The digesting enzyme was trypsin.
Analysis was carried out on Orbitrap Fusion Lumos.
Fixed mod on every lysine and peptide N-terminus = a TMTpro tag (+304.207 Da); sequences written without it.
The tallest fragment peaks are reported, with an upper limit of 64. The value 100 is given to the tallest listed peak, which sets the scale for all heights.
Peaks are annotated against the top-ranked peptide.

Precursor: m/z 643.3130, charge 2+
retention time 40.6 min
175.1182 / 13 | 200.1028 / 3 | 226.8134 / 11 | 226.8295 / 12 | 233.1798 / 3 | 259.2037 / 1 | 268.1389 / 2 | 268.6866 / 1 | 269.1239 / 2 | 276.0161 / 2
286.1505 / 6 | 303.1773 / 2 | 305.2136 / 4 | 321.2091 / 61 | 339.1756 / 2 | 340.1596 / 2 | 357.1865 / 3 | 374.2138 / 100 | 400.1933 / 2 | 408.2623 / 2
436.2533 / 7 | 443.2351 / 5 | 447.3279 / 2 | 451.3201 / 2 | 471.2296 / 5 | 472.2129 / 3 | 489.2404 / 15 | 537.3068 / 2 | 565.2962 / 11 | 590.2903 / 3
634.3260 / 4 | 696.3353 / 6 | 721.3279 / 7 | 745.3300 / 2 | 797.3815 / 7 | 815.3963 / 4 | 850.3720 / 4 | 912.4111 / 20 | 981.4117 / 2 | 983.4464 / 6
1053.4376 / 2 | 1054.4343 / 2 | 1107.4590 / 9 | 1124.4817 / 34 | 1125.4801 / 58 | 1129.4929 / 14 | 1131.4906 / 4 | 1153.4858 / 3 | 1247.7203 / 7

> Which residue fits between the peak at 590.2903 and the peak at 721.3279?
The spacing of 131.0376 matches methionine (M), whose residue mass is 131.0405.

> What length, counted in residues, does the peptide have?
The peptide is 8 residues long.

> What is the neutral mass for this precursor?
Neutral mass = 2 × (m/z − 1.00728) = 1284.611 Da.

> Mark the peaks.
- y3, 374.2138
- b5, 912.4111
- y4, 489.2404
- y1, 175.1182
- b2, 565.2962
- b4, 797.3815
- y6, 721.3279
- b1, 436.2533
- b3, 696.3353
- b6, 983.4464
- y2-NH3, 286.1505
- y4-H2O, 471.2296
- whole tag, 305.2136
- y7, 850.3720
- y4-NH3, 472.2129
- int. AQ, 200.1028
- y5, 590.2903
- y3-NH3, 357.1865
- a2, 537.3068
- a1, 408.2623
- y2, 303.1773

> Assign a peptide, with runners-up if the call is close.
{"MEMTN[Deamidated]AQR": 0.99}

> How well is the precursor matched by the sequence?
The theoretical value, m/z 643.3136, yields a relative error of -1.0 ppm.

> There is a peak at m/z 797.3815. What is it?
m/z 797.3815 is labelled b4, which refers to the first 4 residues (MEMT), charge 1+.

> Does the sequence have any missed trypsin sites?
There are none.

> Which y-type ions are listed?
y1, y2, y3, y4, y5, y6 and y7.